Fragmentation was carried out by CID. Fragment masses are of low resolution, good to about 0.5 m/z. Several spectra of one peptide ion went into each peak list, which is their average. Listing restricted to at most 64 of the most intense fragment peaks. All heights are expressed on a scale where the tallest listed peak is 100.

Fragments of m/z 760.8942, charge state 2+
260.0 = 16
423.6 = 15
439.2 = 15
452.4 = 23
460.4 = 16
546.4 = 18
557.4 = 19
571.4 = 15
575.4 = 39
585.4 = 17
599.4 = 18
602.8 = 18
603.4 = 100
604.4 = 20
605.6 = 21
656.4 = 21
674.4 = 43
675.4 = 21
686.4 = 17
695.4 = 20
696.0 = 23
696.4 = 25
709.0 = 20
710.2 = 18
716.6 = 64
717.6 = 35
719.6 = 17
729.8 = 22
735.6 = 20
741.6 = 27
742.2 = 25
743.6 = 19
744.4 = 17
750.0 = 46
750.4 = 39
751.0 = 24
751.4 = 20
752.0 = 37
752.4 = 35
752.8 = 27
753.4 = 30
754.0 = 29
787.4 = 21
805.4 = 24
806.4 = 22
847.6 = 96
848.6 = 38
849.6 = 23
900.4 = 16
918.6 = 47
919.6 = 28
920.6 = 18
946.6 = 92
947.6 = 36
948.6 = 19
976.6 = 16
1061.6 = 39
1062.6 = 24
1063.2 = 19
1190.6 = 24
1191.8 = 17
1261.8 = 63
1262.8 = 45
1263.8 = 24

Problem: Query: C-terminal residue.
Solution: Lysine (K)

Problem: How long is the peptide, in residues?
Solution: Number of residues: 14.

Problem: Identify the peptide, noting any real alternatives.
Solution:
1) MKAEDVMIGTQVAK, probability 0.99

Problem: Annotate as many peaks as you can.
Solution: y(6) = 603.4, y(8) = 847.6, y(9) = 946.6, y(7) = 716.6, y(12) = 1261.8, b(8) = 918.6, y(12) M+1 = 1262.8, b(6) = 674.4, y(10) = 1061.6, b(5) = 575.4, y(8) M+1 = 848.6, precursor-H2O++ = 752.0, y(9) M+1 = 947.6, y(7) M+1 = 717.6, b(8) M+1 = 919.6, b(7) = 805.4, y(11) = 1190.6, y(10) M+1 = 1062.6, b(7)-H2O = 787.4, b(6)-H2O = 656.4, b(6) M+1 = 675.4, y(6) M+1 = 604.4, b(5)-H2O = 557.4, y(5) = 546.4, b(4) = 460.4

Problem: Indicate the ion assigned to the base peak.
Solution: The identity of the m/z 603.4 peak is y(6): the last 6 residues (GTQVAK), charge 1+.

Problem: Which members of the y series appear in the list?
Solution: y5, y6, y7, y8, y9, y10, y11 and y12.